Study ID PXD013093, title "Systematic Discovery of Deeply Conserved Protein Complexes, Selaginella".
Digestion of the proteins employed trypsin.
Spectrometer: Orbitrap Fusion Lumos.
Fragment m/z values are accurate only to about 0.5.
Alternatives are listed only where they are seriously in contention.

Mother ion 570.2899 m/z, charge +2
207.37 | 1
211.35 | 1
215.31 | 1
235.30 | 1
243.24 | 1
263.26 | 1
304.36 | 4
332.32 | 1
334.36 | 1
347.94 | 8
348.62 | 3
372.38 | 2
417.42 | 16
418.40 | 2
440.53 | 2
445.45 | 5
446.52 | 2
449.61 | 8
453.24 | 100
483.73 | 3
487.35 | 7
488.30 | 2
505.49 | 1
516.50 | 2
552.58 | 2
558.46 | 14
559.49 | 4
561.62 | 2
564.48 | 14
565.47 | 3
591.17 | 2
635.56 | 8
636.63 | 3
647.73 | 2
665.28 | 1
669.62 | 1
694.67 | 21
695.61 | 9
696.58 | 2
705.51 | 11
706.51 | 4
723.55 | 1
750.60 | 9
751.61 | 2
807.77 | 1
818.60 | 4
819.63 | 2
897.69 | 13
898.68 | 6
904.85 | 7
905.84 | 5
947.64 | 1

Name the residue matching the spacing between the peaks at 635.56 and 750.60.
Gap 115.04: aspartate (D), residue mass 115.03.

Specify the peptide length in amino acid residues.
9 amino acid residues.

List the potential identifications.
EIFDAFLER, 0.99

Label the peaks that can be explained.
- 304.36: y2
- 417.42: y3
- 418.40: y3 isotope
- 440.53: y7-H2O++
- 449.61: y7++
- 487.35: b4-H2O
- 488.30: b4-H2O isotope
- 558.46: b5-H2O
- 559.49: b5-H2O isotope
- 564.48: y4
- 565.47: y4 isotope
- 635.56: y5
- 636.63: y5 isotope
- 705.51: b6-H2O
- 723.55: b6
- 750.60: y6
- 751.61: y6 isotope
- 818.60: b7-H2O
- 819.63: b7-H2O isotope
- 897.69: y7
- 898.68: y7 isotope